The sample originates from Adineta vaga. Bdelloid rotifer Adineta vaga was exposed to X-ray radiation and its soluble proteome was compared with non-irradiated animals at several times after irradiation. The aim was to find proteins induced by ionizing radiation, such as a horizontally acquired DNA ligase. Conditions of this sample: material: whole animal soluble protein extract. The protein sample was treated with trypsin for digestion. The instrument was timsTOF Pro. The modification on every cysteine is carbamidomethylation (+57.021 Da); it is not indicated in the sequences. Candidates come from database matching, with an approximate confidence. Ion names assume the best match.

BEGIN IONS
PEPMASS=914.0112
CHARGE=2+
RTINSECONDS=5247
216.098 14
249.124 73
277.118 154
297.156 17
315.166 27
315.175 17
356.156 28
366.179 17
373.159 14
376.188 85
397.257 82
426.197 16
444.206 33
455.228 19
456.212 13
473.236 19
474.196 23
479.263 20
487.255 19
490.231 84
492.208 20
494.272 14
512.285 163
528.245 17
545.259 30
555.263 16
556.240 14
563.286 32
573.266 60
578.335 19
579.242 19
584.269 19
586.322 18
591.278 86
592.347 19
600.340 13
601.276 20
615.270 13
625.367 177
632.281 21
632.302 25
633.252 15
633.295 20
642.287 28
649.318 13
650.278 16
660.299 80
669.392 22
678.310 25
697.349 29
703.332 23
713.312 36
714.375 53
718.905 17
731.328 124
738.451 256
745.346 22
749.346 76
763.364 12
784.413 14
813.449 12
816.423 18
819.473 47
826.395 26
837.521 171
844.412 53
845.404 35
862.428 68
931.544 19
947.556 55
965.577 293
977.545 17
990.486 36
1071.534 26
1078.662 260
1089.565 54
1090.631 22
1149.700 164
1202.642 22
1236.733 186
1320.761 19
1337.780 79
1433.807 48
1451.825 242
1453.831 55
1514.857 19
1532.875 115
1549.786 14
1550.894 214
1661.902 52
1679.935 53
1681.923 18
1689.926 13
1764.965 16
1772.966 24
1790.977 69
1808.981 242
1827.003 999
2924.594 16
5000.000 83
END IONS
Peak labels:
216.098	NT internal
249.124	a2
277.118	b2
297.156	VNT-H2O internal
315.166	VNT internal
366.179	IDH internal
376.188	b3
397.257	y3
444.206	EVNT internal
479.263	LIDH internal
490.231	b4
494.272	y4-H2O
512.285	y4
563.286	a5
573.266	b5-H2O
591.278	b5
625.367	y5
660.299	b6-H2O
669.392	y12 2+
678.310	b6
738.451	y6
749.346	b7
784.413	b14 2+
837.521	y7
845.404	b8-NH3
862.428	b8
965.577	y8
990.486	b9
1078.662	y9
1089.565	b10
1149.700	y10
1202.642	b11
1236.733	y11
1320.761	y12-NH3
1337.780	y12
1433.807	y13-H2O
1451.825	y13
1532.875	y14-H2O
1550.894	y14
1679.935	y15
1827.003	parent
Best hit: FEVNTSAIQVLIDHIK (near certain, 99%)
Theoretical neutral mass: 1825.9938 Da | Precursor mass error: +7.7 ppm | Intensity explained: 72% | Residues the ladder does not order: I15-K16